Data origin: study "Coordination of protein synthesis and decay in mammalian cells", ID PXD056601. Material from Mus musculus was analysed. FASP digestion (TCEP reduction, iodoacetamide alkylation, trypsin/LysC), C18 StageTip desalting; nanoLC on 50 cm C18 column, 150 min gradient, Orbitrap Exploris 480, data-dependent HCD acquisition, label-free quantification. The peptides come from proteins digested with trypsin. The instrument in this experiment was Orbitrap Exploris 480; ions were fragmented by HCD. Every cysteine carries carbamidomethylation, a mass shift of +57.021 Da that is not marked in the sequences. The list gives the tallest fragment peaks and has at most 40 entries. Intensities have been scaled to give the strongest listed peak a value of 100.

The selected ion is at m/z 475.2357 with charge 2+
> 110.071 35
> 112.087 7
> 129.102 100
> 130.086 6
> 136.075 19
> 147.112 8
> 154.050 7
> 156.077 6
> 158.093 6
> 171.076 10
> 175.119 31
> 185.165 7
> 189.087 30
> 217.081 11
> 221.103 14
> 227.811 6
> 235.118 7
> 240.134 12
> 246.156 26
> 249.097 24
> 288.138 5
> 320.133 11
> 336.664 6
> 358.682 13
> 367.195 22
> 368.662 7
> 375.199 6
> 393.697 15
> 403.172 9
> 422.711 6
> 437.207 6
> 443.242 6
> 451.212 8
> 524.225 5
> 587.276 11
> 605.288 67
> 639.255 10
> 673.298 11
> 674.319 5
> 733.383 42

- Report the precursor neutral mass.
  948.457 Da, where the mass equals 2 times (m/z − 1.00728).

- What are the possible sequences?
  SEKETEAR (secure)

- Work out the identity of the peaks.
  112.09 (R-17 immonium), 158.09 (y(1)-17), 175.12 (y(1)), 189.09 (a(2)), 217.08 (b(2)), 246.16 (y(2)), 288.14 (b(5)^2), 358.68 (y(6)-17^2), 367.20 (y(6)^2), 375.20 (y(3)), 422.71 (y(7)-18^2), 587.28 (y(5)-18), 605.29 (y(5)), 733.38 (y(6))

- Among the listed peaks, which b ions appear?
  b2 and b5.

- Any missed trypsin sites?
  1, located after K3.